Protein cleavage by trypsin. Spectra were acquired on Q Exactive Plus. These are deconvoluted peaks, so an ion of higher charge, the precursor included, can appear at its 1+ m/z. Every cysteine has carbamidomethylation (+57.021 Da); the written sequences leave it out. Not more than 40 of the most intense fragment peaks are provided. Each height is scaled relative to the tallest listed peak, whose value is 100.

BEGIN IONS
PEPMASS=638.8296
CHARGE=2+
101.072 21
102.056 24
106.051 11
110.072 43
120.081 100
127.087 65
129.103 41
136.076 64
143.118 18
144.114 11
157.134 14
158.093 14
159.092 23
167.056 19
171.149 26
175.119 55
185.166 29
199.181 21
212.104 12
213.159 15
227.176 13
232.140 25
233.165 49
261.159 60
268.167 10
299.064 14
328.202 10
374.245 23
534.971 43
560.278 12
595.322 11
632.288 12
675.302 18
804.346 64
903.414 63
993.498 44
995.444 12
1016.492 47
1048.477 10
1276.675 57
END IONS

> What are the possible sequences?
FLLVEEQADGR
Probability correct: 0.99

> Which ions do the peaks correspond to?
120.081 = Imm-F | 804.346 = y7 | 903.414 = y8 | 261.159 = b2 | 175.119 = y1 | 233.165 = a2 | 1016.492 = y9 | 185.166 = int(LV-CO) | 232.140 = y2 | 102.056 = Imm-E | 374.245 = b3 | 199.181 = int(LL-CO) | 101.072 = Imm-Q | 675.302 = y6 | 213.159 = int(LV) | 158.093 = y1-NH3 | 227.176 = int(LL)

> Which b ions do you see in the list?
b2 and b3.

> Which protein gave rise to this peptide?
Phosphatase NudJ (nudJ, A0A080VDE6), residues 19 to 29.

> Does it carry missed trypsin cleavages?
The peptide contains none.